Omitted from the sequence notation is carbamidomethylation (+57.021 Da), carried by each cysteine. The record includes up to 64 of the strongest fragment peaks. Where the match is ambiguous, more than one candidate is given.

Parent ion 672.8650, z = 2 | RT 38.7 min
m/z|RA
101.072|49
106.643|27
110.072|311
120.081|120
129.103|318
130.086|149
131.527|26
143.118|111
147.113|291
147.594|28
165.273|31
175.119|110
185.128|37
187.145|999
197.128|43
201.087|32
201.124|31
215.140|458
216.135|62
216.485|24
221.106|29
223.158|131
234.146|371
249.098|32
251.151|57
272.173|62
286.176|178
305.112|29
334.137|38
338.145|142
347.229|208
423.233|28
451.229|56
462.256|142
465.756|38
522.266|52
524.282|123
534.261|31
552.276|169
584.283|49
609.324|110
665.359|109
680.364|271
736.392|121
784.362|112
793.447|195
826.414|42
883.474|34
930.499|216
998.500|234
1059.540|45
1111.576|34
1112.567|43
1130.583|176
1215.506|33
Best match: TLAEHLAFDLSK
Assignment confidence: firm, 99%
Precursor error: +5.2 ppm | Protein: 20beta-hydroxysteroid dehydrogenase (SMACR_07804, A0A8S8ZKZ8) | Residues: 172-183 | Species: Sordaria macrospora
Identified fragments:
110.072: immonium H
120.081: immonium F
129.103: y1-H2O
130.086: y1-NH3
147.113: y1
185.128: int LA
187.145: a2
197.128: b2-H2O
201.087: int AE
201.124: int LS
215.140: b2
216.135: y2-H2O
234.146: y2
251.151: int HL
286.176: b3
334.137: int AFD
338.145: int AEH
347.229: y3
451.229: int LAEH
462.256: y4
465.756: y8++
524.282: a5
534.261: b5-H2O
552.276: b5
609.324: y5
665.359: b6
680.364: y6
736.392: b7
793.447: y7
883.474: b8
930.499: y8
998.500: b9
1059.540: y9
1111.576: b10
1112.567: y10-H2O
1130.583: y10

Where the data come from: Sample: Sordaria macrospora. Recorded for this sample: genotype: wild type; medium: SWG medium. The peptides come from proteins digested with trypsin. Fragment spectra were generated by HCD and measured on Q Exactive HF.